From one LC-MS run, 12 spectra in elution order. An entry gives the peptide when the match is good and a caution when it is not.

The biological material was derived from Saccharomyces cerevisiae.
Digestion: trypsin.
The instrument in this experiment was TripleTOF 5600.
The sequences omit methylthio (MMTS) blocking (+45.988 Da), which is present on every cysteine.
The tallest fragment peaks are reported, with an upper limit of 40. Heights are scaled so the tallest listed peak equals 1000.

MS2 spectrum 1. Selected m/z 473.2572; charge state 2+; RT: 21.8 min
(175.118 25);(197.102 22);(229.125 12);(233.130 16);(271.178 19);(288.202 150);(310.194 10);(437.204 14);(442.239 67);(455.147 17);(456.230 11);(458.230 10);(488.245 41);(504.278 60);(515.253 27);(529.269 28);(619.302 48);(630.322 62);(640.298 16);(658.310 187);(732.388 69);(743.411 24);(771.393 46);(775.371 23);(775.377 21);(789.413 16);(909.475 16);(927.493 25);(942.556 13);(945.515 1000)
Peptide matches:
1. GRLDSELR 0.95
Chemical formula: C38H68N14O14
Share of listed intensity explained: 38%
Cleavages seen: 6 of 7
Fragment matches: 175.12: y1 +R; 288.20: y2 +L; 504.28: y4 +SE; 619.30: y5 +D; 732.39: y6 +L; 442.24: b4; 529.27: b5 +S; 658.31: b6 +E; 771.39: b7 +L; 271.18: y2-17; 197.10: b2-17; 640.30: b6-18; 630.32: a6

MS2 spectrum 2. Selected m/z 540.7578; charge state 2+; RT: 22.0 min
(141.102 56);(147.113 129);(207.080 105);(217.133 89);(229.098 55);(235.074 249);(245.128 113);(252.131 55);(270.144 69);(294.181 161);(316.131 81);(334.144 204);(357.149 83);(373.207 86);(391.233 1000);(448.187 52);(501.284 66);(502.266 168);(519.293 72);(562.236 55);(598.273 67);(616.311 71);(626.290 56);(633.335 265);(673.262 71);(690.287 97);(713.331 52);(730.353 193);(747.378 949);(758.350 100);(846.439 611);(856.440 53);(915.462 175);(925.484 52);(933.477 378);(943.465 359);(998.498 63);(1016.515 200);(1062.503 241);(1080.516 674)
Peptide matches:
1. M[Oxidation]SVNNQPFK 0.99
Chemical formula: C46H73N13O15S
Share of listed intensity explained: 81%
Cleavages seen: 8 of 8
From protein: Invertase 2 (SUC2, P00724)
Fragment matches: 147.11: y1 +K; 294.18: y2 +F; 391.23: y3 +P; 519.29: y4 +Q; 633.34: y5 +N; 747.38: y6 +N; 846.44: y7 +V; 933.48: y8 +S; 235.07: b2 +M[Oxidation]S; 334.14: b3 +V; 448.19: b4 +N; 690.29: b6 +NQ; 501.28: y4-18; 502.27: y4-17; 616.31: y5-17; 730.35: y6-17; 915.46: y8-18; 270.14: b3-64; 316.13: b3-18; 626.29: b6-64; 673.26: b6-17; 207.08: a2; 1080.52: precursor; 217.13: int(PF-28); 245.13: int(PF); 357.15: int(NNQ)

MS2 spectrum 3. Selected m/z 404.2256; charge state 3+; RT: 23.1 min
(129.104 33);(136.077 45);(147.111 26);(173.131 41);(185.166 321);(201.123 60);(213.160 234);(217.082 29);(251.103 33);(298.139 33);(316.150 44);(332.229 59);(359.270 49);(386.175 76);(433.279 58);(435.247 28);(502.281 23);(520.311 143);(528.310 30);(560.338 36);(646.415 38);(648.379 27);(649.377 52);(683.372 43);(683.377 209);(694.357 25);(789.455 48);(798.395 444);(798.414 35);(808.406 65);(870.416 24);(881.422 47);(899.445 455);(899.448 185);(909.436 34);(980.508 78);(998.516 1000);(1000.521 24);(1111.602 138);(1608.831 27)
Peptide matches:
1. VIVTDYSTGKK 0.99
Chemical formula: C54H91N13O18
Share of listed intensity explained: 70%
Cleavages seen: 9 of 10
From protein: Congo red hypersensitive protein 1 (CRH1, P53301)
Fragment matches: 147.11: y1 +K; 332.23: y3 +GK; 433.28: y4 +T; 520.31: y5 +S; 683.37: y6 +Y; 798.40: y7 +D; 899.45: y8 +T; 998.52: y9 +V; 1111.60: y10 +I; 213.16: b2 +VI; 528.31: b5 +VTD; 129.10: y1-18; 881.42: y8-18; 980.51: y9-18; 185.17: a2; 201.12: int(VT); 217.08: int(TD); 251.10: int(YS); 298.14: int(VTD-18); 316.15: int(VTD); 136.08: Imm-Y

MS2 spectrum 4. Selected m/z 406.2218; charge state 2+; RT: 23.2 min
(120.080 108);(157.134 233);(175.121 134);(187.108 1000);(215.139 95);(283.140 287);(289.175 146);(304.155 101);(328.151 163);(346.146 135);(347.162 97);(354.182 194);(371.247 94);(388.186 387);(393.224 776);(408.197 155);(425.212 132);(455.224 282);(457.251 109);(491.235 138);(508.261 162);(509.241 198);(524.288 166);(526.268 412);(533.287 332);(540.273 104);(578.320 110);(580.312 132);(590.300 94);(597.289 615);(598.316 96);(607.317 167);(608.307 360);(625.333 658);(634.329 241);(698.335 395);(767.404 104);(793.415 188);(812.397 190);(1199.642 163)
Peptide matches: no peptide assigned

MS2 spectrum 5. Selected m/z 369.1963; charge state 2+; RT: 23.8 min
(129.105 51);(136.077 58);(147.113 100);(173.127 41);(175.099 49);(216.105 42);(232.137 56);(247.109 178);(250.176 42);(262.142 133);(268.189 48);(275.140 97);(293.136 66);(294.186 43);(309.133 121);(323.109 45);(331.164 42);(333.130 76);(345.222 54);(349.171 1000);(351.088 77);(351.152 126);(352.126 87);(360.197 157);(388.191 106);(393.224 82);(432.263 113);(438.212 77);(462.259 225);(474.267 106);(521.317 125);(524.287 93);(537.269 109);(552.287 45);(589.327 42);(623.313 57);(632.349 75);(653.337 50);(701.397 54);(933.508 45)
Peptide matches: unassigned

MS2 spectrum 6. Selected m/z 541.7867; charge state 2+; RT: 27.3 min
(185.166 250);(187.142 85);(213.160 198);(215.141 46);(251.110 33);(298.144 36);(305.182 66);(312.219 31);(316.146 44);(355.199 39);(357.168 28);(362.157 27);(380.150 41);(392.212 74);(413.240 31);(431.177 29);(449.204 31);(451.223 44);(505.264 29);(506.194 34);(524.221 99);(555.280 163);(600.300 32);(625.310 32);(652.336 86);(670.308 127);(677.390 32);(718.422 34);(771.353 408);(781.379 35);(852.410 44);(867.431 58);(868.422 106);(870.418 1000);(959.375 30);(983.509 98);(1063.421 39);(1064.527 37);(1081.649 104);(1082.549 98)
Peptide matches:
1. VIVTDYSTGK 0.99
Chemical formula: C48H79N11O17
Share of listed intensity explained: 63%
Cleavages seen: 7 of 9
From protein: Congo red hypersensitive protein 1 (CRH1, P53301)
Fragment matches: 305.18: y3 +TGK; 392.21: y4 +S; 555.28: y5 +Y; 670.31: y6 +D; 771.35: y7 +T; 870.42: y8 +V; 983.51: y9 +I; 213.16: b2 +VI; 852.41: y8-18; 185.17: a2

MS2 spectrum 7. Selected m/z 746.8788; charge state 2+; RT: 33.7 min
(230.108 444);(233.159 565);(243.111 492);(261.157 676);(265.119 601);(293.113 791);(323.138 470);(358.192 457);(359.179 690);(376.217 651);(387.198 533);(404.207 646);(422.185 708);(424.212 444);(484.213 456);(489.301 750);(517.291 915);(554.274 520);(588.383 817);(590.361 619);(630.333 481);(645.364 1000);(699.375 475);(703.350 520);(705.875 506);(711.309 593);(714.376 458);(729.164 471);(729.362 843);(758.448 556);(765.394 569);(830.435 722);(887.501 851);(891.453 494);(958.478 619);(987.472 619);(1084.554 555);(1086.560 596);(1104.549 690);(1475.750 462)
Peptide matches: unassigned

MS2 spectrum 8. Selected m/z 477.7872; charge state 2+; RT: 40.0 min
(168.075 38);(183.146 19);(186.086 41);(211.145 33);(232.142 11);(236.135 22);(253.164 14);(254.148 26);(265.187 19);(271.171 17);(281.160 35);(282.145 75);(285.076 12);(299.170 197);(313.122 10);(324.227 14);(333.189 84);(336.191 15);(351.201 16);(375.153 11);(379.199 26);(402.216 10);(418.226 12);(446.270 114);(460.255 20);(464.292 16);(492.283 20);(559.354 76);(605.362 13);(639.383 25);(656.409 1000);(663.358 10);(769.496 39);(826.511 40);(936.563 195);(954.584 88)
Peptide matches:
1. NAIPLSALR 0.98
Chemical formula: C42H75N13O12
Share of listed intensity explained: 72%
Cleavages seen: 4 of 8
From protein: Putative uncharacterized protein YDL213W-A (YDL213W-A, Q00590)
Fragment matches: 446.27: y4; 559.35: y5 +L; 656.41: y6 +P; 769.50: y7 +I; 186.09: b2 +NA; 299.17: b3 +I; 639.38: y6-17; 168.08: b2-18; 281.16: b3-18; 282.15: b3-17; 379.20: b4-17; 492.28: b5-17; 211.15: int(IP); 324.23: int(IPL)

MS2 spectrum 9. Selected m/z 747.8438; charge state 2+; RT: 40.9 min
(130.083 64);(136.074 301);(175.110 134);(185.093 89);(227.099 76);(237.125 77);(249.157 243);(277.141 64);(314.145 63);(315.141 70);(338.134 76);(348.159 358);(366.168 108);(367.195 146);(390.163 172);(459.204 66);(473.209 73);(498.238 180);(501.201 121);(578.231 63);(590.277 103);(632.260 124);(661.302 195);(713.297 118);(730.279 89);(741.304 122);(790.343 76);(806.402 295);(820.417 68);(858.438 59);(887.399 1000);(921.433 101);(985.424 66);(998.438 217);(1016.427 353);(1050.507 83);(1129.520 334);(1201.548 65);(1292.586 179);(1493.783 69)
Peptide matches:
1. TTYLEPEYMGYK 0.99
Chemical formula: C69H99N13O22S
Share of listed intensity explained: 64%
Cleavages seen: 8 of 11
Fragment matches: 367.20: y3 +GYK; 498.24: y4 +M; 661.30: y5 +Y; 790.34: y6 +E; 887.40: y7 +P; 1016.43: y8 +E; 1129.52: y9 +L; 1292.59: y10 +Y; 366.17: b3 +TTY; 998.44: y8-18; 185.09: b2-18; 348.16: b3-18; 590.28: b5-18; 175.11: a2; 390.16: int(PEY); 578.23: int(PEYMG); 136.07: Imm-Y

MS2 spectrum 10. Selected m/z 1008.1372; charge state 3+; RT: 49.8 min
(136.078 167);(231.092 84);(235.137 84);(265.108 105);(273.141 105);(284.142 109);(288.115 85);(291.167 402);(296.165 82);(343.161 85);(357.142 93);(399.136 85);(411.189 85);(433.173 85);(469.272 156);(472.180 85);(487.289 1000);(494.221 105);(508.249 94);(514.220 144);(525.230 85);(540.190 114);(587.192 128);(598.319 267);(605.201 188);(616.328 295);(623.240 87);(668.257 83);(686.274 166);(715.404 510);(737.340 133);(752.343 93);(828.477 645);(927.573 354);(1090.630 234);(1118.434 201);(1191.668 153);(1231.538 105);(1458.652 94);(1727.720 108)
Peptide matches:
1. DDTEGSVNNGEINLDNGSTYVIVEPVSGK 0.90
Chemical formula: C126H200N34O52
Share of listed intensity explained: 66%
Cleavages seen: 10 of 28
From protein: Secreted protein CSS1 (CSS1, P40442)
Fragment matches: 291.17: y3 +SGK; 487.29: y5 +PV; 616.33: y6 +E; 715.40: y7 +V; 828.48: y8 +I; 1090.63: y10 +YV; 1191.67: y11 +T; 605.20: b6; 1118.43: b11; 1458.65: b14 +INL; 469.27: y5-18; 598.32: y6-18; 587.19: b6-18; 686.27: b7-18; 1727.72: b17-17; 343.16: int(NLD); 136.08: Imm-Y

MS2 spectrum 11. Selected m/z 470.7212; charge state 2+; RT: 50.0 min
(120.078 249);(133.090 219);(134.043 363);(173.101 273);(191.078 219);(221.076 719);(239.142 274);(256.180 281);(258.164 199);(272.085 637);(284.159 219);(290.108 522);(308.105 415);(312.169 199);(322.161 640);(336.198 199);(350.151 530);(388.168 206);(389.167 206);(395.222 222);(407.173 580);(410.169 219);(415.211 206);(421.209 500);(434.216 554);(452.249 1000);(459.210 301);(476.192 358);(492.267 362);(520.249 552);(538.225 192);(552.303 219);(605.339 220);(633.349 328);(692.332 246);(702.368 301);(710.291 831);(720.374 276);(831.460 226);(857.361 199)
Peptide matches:
1. YWGILSSD 0.99
Chemical formula: C44H61N9O14
Share of listed intensity explained: 34%
Cleavages seen: 6 of 7
From protein: Probable family 17 glucosidase SCW10 (SCW10, Q04951)
Fragment matches: 134.04: y1 +D; 221.08: y2 +S; 308.11: y3 +S; 350.15: b2 +YW; 407.17: b3 +G; 520.25: b4 +I; 633.35: b5 +L; 720.37: b6 +S; 389.17: b3-18; 702.37: b6-18; 322.16: a2

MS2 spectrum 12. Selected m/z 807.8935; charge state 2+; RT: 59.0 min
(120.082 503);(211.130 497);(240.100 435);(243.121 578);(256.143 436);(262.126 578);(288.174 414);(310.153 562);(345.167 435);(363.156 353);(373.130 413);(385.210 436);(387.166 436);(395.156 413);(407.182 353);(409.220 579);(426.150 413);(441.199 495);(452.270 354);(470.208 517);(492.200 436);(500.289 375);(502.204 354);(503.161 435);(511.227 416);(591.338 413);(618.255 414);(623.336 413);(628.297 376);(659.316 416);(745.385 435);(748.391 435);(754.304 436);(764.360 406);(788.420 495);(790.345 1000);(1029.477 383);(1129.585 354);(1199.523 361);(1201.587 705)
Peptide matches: unidentified